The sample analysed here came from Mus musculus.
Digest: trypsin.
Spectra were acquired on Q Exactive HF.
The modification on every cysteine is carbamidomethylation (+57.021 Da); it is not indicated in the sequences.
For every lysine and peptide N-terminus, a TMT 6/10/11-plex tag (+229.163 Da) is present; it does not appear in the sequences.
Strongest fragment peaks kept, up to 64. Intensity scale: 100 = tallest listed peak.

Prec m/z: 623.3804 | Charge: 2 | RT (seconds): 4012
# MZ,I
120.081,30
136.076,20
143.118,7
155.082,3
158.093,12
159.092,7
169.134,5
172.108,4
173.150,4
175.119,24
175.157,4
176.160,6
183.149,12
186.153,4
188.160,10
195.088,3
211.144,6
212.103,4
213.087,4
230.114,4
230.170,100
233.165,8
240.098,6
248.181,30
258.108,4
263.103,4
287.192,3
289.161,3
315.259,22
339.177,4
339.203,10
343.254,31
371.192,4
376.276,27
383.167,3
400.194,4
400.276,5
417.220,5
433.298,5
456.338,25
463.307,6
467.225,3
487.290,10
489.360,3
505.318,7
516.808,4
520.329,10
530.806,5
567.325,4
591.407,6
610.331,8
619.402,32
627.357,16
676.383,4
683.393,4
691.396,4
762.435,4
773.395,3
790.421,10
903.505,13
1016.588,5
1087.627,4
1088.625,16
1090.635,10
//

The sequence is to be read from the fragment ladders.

A precursor at m/z 623.3804 with charge 2+ means a neutral mass of 1244.746 Da.

y series | from C-terminus | start H2O + H+ (19.018):
y1 175.119: +156.101 = R
y(n) 289.161: +114.042 = perhaps N, or G + G
y(n) 417.220: +128.059 = Q
y(n) 627.357: +210.137 = possibly L/I + P (order not shown)
y(n) 790.421: +163.064 = Y
y(n) 903.505: +113.084 = L/I
From the last y ion up to MH+: 342.25 = L/I with the terminal +229.16

b series, reading in from the N-terminus, initial value a proton (1.007):
b1 343.254: +342.247 = L/I with the terminal +229.16
b2 456.338: +113.084 = L/I
b3 619.402: +163.064 = Y

Putting the steps together: LLY{210.137}Q{114.042}R. This is not a full sequence. L stands for leucine or isoleucine, which have the same mass.

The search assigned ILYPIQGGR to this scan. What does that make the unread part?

PI accounts for the 210.137 gap (calc. 210.137).
GG accounts for the 114.042 gap (calc. 114.043).
Whole peptide: calculated 1244.744 Da, measured 1244.746.

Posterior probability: 99%
Fragment assignments:
  136.076 Imm-Y
  158.093 y1-NH3
  175.119 y1
  230.170 intact tag
  289.161 y3
  315.259 a1
  339.203 internal-PIQ
  343.254 b1
  400.194 y4-NH3
  417.220 y4
  456.338 b2
  487.290 internal-LYPI
  591.407 a3
  610.331 y6-NH3
  619.402 b3
  627.357 y6
  773.395 y7-NH3
  790.421 y7
  903.505 y8